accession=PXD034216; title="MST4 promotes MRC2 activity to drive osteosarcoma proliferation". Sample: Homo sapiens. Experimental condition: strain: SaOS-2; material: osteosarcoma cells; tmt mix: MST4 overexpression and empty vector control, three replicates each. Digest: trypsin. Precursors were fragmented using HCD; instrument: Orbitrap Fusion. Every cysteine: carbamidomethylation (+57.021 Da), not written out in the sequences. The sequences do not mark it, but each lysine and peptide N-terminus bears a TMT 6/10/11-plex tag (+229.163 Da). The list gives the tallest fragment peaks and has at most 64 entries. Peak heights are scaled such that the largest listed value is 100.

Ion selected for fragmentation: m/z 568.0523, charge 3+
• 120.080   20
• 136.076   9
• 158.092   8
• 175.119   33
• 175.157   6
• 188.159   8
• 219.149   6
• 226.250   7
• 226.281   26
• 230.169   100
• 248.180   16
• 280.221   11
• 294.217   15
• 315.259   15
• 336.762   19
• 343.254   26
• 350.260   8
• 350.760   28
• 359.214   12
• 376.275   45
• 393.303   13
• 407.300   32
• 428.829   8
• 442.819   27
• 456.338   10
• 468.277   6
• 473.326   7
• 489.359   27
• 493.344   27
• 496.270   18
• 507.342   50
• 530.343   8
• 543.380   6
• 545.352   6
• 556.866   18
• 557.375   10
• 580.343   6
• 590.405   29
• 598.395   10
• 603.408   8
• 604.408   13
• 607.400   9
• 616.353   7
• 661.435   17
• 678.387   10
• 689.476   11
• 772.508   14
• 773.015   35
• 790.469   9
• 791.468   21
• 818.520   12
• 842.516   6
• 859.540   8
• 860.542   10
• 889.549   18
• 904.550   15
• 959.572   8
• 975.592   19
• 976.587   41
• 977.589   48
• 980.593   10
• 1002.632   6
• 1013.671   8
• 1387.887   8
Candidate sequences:
#1 KLLAEVTLK [almost certain, 99%]
Modifications: only the fixed ones
Calculated mass: 1701.1373 Da
Mass error: -1.3 ppm
Matched intensity: 40%
Bonds covered: 8 of 8
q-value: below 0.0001
Protein's organism: Homo sapiens
Order not fixed by the main ion series: none
Ions assigned: tag ion (230.169), b1++ (294.217), b2++ (350.760), y1 (376.275), b3++ (407.300), b4++ (442.819), y2 (489.359), b5++ (507.342), b6++ (556.866), y3 (590.405), b7-H2O++ (598.395), b7++ (607.400), y4 (689.476), y5 (818.520), y6 (889.549), y7 (1002.632), b5 (1013.671)